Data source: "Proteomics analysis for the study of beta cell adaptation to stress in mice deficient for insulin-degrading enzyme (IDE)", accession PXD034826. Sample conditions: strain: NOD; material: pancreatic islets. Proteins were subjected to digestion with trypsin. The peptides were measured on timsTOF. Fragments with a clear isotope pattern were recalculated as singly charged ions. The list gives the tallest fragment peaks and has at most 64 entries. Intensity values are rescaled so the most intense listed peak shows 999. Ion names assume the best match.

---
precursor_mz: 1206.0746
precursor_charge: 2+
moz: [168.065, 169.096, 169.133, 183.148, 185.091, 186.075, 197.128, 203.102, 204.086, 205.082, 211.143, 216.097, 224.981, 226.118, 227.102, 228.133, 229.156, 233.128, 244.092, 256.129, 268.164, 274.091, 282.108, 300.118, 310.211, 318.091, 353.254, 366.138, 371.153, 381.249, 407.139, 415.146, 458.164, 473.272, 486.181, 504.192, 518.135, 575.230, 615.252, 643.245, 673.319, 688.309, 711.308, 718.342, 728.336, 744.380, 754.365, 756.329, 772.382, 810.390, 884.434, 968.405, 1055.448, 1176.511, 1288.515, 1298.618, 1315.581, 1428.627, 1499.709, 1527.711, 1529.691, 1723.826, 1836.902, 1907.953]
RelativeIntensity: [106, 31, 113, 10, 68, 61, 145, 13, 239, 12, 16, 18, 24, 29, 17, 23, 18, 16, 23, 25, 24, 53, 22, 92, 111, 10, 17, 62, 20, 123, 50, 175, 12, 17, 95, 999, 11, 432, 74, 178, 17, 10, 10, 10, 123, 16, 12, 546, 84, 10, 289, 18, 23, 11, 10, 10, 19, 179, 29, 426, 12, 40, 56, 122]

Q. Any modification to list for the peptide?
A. No, none to report.

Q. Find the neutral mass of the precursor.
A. Computed: 2410.135 Da. Method: (m/z − 1.00728) × 2.

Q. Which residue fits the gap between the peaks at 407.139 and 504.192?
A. The difference is 97.053, which corresponds to proline (P), residue mass 97.053.

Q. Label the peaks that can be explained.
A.
169.10,internal AP
169.13,internal VP-CO
183.15,internal IP-CO
185.09,internal SP
197.13,internal VP
205.08,y2
211.14,internal IP
256.13,internal APS
282.11,internal PDS-H2O
300.12,internal PDS
310.21,internal LVP
318.09,internal SDD
371.15,internal APSD
381.25,internal PVIA
407.14,y4
415.15,internal PSDD
473.27,internal PYLV
486.18,y5-H2O
504.19,y5
575.23,y6
615.25,a5
643.25,b5
673.32,internal PDSPYL
688.31,y7
728.34,a6
756.33,b6
884.43,y9
968.41,b8
1055.45,b9
1428.63,b12
1499.71,a13
1527.71,b13
1723.83,b15
1836.90,b16
1907.95,b17

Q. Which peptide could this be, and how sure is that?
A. FNDEHIPDSPYLVPVIAPSDDA
Posterior probability: 99%

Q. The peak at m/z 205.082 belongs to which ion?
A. It is y2 at m/z 205.082: the last 2 residues (DA), charge 1+.

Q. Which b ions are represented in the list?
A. b5, b6, b8, b9, b12, b13, b15, b16 and b17.

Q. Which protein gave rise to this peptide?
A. Filamin-B (Flnb, Q80X90), residues 2266 to 2287.

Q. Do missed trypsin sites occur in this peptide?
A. No missed sites.